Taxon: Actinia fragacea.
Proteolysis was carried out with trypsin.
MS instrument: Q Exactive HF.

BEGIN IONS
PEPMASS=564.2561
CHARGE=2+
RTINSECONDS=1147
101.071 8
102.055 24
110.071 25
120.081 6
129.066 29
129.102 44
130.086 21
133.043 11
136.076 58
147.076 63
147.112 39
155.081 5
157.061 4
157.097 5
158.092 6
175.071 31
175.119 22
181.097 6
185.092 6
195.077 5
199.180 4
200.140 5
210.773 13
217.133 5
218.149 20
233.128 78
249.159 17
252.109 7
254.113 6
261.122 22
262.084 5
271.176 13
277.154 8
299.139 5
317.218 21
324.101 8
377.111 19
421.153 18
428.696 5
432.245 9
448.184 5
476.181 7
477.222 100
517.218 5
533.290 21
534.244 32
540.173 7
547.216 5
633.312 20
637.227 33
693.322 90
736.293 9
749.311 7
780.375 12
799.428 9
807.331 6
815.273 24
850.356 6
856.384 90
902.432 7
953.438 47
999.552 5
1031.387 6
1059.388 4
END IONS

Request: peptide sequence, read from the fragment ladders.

In neutral form, the 2+ precursor at m/z 564.2561 has a mass of 1126.498 Da.

y series | from C-terminus | start H2O + H+ (19.018):
y1 147.112: +128.094 = K
y2 218.149: +71.037 = A
y3 317.218: +99.069 = V
y4 432.245: +115.027 = D
y5 533.290: +101.045 = T
y6 693.322: +160.032 = C(+57.02)
y7 856.384: +163.062 = Y
y8 953.438: +97.054 = P
Intact peptide (MH+) less the final y ion: 174.07 = a mass that would fit S + S

Putting the steps together: {174.07}PYC(+57.02)TDVAK. This is not a full sequence.

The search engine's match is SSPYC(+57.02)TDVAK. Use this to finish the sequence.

174.07 Da is SS, whose residues add up to 174.064.
The whole peptide comes to 1126.496 Da, against 1126.498 measured.

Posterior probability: 99%
Ion assignments:
y1-H2O	129.102
y1-NH3	130.086
immonium C(cam)	133.043
immonium Y	136.076
a2	147.076
y1	147.112
b2-H2O	157.061
internal SP-CO	157.097
b2	175.071
internal SP	185.092
y2-H2O	200.140
y2	218.149
internal PY-CO	233.128
b3-H2O	254.113
internal PY	261.122
internal C(+57.02)T	262.084
y3	317.218
internal YC(+57.02)	324.101
internal C(+57.02)TD	377.111
internal PYC(+57.02)	421.153
y7²⁺	428.696
y4	432.245
internal C(+57.02)TDV	476.181
y8²⁺	477.222
y5	533.290
internal YC(+57.02)TD	540.173
internal PYC(+57.02)TD	637.227
y6	693.322
internal PYC(+57.02)TDV	736.293
y7	856.384
y8	953.438